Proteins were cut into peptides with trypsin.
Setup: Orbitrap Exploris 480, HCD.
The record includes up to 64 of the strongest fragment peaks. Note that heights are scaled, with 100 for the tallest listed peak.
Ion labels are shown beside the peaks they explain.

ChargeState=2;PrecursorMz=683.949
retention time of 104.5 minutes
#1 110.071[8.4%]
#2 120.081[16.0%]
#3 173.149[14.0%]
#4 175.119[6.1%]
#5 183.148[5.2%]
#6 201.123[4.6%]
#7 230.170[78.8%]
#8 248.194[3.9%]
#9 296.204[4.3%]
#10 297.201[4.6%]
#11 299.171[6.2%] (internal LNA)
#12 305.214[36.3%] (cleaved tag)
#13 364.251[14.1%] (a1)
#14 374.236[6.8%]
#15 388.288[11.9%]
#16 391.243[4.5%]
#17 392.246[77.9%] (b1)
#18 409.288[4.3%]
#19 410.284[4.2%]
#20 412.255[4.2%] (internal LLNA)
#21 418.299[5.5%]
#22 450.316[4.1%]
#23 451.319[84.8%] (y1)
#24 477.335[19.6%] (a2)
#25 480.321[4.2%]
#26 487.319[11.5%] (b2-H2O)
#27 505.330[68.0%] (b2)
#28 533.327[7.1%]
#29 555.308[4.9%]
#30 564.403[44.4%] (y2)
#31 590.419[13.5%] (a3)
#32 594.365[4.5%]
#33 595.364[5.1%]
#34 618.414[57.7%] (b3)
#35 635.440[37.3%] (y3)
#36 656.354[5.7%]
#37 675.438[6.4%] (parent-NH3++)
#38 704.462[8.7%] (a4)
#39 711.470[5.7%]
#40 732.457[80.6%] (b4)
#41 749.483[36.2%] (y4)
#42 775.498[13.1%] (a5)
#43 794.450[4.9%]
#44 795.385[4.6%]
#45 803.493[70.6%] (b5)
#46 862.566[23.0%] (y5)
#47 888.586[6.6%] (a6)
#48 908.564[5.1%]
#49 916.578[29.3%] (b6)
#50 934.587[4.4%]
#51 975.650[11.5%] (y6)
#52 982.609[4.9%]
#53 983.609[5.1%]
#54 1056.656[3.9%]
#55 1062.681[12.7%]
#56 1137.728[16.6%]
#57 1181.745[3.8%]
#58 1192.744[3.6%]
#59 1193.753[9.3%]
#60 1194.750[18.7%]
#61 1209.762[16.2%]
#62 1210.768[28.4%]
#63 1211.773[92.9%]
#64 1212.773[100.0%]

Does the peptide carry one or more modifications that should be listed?
Yes, list a TMTpro tag on the N-terminus and a TMTpro tag on K7.

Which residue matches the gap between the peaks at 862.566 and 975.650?
Between the peaks lies a gap of 113.084, matching leucine or isoleucine (L/I), for which the residue mass is 113.084.

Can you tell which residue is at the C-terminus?
Lysine, written K.

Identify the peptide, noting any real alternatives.
(tmtpro)-SLLNALK(tmtpro) [good] / (tmtpro)-SIINALK(tmtpro) [speculative]

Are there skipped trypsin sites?
Zero missed sites.

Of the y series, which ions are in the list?
y1, y2, y3, y4, y5 and y6.

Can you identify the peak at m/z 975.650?
m/z 975.650 is labelled y6, which refers to the last 6 residues (LLNALK), charge 1+.